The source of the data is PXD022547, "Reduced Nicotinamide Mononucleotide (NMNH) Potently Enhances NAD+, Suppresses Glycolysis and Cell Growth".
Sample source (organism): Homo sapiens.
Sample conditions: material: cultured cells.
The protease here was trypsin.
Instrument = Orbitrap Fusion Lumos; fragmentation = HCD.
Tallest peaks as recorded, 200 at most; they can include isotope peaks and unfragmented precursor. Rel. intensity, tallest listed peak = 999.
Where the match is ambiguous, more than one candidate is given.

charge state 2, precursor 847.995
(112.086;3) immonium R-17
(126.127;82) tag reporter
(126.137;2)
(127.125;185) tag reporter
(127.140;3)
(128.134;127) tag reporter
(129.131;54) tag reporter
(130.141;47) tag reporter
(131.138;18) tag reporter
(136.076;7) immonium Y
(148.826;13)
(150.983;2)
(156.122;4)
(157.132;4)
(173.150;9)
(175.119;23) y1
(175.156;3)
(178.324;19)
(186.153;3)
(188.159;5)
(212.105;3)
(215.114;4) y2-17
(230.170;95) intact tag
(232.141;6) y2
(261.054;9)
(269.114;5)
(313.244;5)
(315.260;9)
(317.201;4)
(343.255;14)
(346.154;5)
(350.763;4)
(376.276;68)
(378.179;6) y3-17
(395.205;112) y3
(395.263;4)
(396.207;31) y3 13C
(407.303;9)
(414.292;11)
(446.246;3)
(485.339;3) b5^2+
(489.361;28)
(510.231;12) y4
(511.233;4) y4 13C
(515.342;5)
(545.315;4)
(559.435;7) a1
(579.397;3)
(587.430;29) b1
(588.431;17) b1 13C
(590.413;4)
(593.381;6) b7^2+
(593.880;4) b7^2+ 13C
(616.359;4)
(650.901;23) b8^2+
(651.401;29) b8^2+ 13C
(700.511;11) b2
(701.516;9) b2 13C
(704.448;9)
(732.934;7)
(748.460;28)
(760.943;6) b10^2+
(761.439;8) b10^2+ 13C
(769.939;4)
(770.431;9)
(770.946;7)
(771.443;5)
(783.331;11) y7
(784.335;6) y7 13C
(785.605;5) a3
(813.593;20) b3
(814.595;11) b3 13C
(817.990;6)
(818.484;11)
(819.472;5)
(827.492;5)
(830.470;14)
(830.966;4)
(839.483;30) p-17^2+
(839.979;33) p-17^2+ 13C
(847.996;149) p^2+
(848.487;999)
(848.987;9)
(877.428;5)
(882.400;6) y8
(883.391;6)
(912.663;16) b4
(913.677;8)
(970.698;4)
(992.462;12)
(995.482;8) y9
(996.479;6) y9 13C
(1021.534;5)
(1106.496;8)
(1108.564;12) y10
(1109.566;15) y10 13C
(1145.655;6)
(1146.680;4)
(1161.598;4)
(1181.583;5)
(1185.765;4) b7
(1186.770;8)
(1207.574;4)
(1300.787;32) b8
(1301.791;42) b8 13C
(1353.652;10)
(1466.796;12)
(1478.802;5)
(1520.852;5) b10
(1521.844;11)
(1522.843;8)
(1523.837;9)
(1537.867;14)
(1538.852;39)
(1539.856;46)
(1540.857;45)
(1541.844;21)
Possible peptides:
  [+229.1629]-K[+229.1629]LLVGSEDYGR, confident, 99%
Modifications: a TMT 6/10/11-plex tag on the N-terminus and a TMT 6/10/11-plex tag on K1
Source protein: Spectrin alpha chain, non-erythrocytic 1 (SPTAN1, Q13813)
Residues: 1784-1794
Organism: Homo sapiens
Stretches of unproven order: S6-E7